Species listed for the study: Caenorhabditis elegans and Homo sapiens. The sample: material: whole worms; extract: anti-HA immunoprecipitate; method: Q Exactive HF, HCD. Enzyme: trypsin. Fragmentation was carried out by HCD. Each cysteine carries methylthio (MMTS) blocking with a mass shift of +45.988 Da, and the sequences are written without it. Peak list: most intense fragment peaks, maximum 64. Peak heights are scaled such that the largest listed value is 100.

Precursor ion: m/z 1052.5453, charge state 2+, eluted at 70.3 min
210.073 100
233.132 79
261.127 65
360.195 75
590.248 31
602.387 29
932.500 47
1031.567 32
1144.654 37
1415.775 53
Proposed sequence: M[+15.9949]LVDDVGDVIVTNDGATILK, probability 0.90
Modifications: oxidation on M1 | Elemental formula: C90H154N22O33S | Calculated mass: 2103.0769 Da | Cleavages seen: 8 of 19 | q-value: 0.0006 | From protein: T-complex protein 1 subunit alpha (cct-1, P41988) | Residues: 48-67
Identified fragments:
  602.39 y6
  932.50 y9 +TND
  1031.57 y10 +V
  1144.65 y11 +I
  1415.78 y14 +GDV
  261.13 b2 +M[+15.9949]L
  360.20 b3 +V
  590.25 b5 +DD
  233.13 a2